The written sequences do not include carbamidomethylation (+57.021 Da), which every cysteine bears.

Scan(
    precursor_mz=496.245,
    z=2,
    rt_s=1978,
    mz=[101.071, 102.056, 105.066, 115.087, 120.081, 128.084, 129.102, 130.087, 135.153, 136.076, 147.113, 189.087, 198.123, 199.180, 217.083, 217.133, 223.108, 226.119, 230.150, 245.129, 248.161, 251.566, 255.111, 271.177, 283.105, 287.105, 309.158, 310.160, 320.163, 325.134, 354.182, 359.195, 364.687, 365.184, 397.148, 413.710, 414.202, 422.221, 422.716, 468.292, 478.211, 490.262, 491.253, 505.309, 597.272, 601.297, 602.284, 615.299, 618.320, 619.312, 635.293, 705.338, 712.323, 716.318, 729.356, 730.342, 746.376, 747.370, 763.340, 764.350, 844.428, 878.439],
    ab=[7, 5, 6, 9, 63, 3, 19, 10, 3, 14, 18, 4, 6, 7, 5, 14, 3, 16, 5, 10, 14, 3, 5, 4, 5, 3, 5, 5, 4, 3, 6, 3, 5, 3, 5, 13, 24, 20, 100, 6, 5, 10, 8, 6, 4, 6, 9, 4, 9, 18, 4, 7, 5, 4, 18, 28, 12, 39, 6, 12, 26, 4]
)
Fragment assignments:
422.716 → y7^2+
120.081 → immonium F
747.370 → y6
730.342 → y6-17
844.428 → y7
414.202 → y7-17^2+
729.356 → y6-18
147.113 → y1
619.312 → y5
226.119 → int. PQ
217.133 → a2
248.161 → y2
413.710 → y7-18^2+
130.087 → y1-17
245.129 → b2
602.284 → y5-17
491.253 → y4
101.071 → immonium Q
601.297 → y5-18
354.182 → int. PQQ
230.150 → y2-18
310.160 → y5^2+
615.299 → b5
597.272 → b5-18
359.195 → y3-18
365.184 → y6-18^2+
Leading candidate: FPQQNQ[+0.9840]TK
Confidence: likely
Runners-up: FPQQN[+0.9840]QTK [unlikely]
From protein: Cytochrome c oxidase subunit 12, mitochondrial (COX12, Q01519)
Observed mass: 990.475 Da

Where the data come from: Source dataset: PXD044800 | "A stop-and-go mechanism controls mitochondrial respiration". Species of origin: Saccharomyces cerevisiae. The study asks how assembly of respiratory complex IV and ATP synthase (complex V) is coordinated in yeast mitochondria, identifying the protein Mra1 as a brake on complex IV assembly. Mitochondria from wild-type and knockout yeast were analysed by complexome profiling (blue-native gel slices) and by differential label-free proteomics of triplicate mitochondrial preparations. Proteolytic enzyme: trypsin. Acquisition was done on Orbitrap Exploris 480.